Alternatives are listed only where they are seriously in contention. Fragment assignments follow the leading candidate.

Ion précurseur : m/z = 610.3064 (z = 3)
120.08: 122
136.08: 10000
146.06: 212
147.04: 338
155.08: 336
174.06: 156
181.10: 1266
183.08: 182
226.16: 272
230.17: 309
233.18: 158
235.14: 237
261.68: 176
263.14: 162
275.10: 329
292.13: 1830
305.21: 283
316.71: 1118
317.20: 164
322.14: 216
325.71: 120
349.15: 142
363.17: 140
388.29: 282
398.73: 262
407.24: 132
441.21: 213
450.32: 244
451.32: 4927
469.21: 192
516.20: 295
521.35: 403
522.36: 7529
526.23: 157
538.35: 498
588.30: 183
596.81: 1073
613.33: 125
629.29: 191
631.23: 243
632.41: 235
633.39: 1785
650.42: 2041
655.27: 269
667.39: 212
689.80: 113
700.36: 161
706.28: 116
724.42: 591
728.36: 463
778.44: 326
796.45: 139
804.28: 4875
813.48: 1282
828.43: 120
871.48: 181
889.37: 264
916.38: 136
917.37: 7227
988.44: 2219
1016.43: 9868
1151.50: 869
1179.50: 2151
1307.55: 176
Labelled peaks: y1 +K(tmtpro) (451.32), y1++ (226.16), y2 +A (522.36), y2++ (261.68), y3 +Q (650.42), y3++ (325.71), y4 +Y (813.48), y4++ (407.24), y11++ (828.43), b1 +(ac)-M (174.06), b6 (804.28), b7 +L (917.37), b8 +V (1016.43), b9 +Y (1179.50), b10 +Q (1307.55), b11++ +A (689.80), y3-H2O (632.41), y3-NH3 (633.39), y3-NH3++ (317.20), y4-NH3 (796.45), y4-NH3++ (398.73), a1 (146.06), a7 (889.37), a8 (988.44), a9 (1151.50), int VY-CO (235.14), int VY (263.14), int YQ (292.13), int YQA (363.17), int DDRE (516.20), immonium Y (136.08), cleaved tag (305.21)
Best candidate: (ac)-MDDREDLVYQAK(tmtpro) [0.99]
Modified residues: acetylation on the N-terminus and a TMTpro tag on K12 | Elemental formula: C72[13C]7H126N18[15N]2O27S | Theoretical neutral mass: 1827.8998 Da | Error: -1.3 ppm | Bond coverage: 7 of 11 | Protein: 14-3-3 protein epsilon (Ywhae, P62259) | Position in protein: 1-12 | Organism: Mus musculus | Observed mass: 1827.897 Da | Stretches of unproven order: D2-D6

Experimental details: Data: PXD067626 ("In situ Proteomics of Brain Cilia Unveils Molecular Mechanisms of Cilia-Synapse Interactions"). The sample under study is from Mus musculus. The sample: extract: streptavidin-enriched biotinylated proteins; fraction: fraction 1. Digestion: trypsin. Method used for fragmentation: HCD.